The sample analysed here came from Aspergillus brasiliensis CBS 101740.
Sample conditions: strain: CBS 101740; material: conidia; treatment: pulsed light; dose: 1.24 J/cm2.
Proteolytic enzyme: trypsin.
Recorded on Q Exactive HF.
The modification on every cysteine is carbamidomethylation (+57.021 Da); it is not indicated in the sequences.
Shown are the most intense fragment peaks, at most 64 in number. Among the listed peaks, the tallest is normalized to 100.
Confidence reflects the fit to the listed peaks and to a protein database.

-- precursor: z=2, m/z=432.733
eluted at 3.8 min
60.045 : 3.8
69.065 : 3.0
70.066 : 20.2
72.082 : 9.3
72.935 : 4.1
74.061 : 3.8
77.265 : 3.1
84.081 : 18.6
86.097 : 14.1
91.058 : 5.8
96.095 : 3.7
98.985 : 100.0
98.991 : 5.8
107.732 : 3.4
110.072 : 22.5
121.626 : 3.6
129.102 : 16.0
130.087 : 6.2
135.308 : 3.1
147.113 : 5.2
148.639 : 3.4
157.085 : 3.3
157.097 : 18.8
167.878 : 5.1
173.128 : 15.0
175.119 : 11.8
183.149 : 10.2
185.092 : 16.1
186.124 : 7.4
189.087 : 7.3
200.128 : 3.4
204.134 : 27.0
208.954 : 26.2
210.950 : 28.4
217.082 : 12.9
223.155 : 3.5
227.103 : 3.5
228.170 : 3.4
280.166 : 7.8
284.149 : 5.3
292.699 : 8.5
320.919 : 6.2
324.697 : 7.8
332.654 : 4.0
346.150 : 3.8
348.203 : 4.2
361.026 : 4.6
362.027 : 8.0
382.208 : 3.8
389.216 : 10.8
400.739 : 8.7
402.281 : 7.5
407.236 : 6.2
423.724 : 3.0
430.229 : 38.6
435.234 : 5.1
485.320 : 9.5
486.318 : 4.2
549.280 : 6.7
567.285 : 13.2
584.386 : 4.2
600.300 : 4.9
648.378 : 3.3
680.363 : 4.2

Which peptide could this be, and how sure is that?
SPIHPEGK (99%)

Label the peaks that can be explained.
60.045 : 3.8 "a1"
69.065 : 3.0 "none"
70.066 : 20.2 "immonium P"
72.082 : 9.3 "none"
72.935 : 4.1 "none"
74.061 : 3.8 "none"
77.265 : 3.1 "none"
84.081 : 18.6 "immonium K-NH3"
86.097 : 14.1 "immonium L/I"
91.058 : 5.8 "none"
96.095 : 3.7 "none"
98.985 : 100.0 "none"
98.991 : 5.8 "none"
107.732 : 3.4 "none"
110.072 : 22.5 "immonium H"
121.626 : 3.6 "none"
129.102 : 16.0 "y1-H2O"
130.087 : 6.2 "y1-NH3"
135.308 : 3.1 "none"
147.113 : 5.2 "y1"
148.639 : 3.4 "none"
157.085 : 3.3 "none"
157.097 : 18.8 "a2"
167.878 : 5.1 "none"
173.128 : 15.0 "none"
175.119 : 11.8 "none"
183.149 : 10.2 "none"
185.092 : 16.1 "b2"
186.124 : 7.4 "y2-H2O"
189.087 : 7.3 "none"
200.128 : 3.4 "none"
204.134 : 27.0 "y2"
208.954 : 26.2 "none"
210.950 : 28.4 "none"
217.082 : 12.9 "none"
223.155 : 3.5 "none"
227.103 : 3.5 "none"
228.170 : 3.4 "none"
280.166 : 7.8 "b3-H2O"
284.149 : 5.3 "y5²⁺"
292.699 : 8.5 "none"
320.919 : 6.2 "none"
324.697 : 7.8 "none"
332.654 : 4.0 "none"
346.150 : 3.8 "none"
348.203 : 4.2 "PIH internal"
361.026 : 4.6 "none"
362.027 : 8.0 "none"
382.208 : 3.8 "none"
389.216 : 10.8 "y7²⁺"
400.739 : 8.7 "none"
402.281 : 7.5 "none"
407.236 : 6.2 "a4"
423.724 : 3.0 "parent-H2O²⁺"
430.229 : 38.6 "y4"
435.234 : 5.1 "b4"
485.320 : 9.5 "none"
486.318 : 4.2 "none"
549.280 : 6.7 "y5-H2O"
567.285 : 13.2 "y5"
584.386 : 4.2 "none"
600.300 : 4.9 "none"
648.378 : 3.3 "none"
680.363 : 4.2 "y6"

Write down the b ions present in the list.
b2 and b4.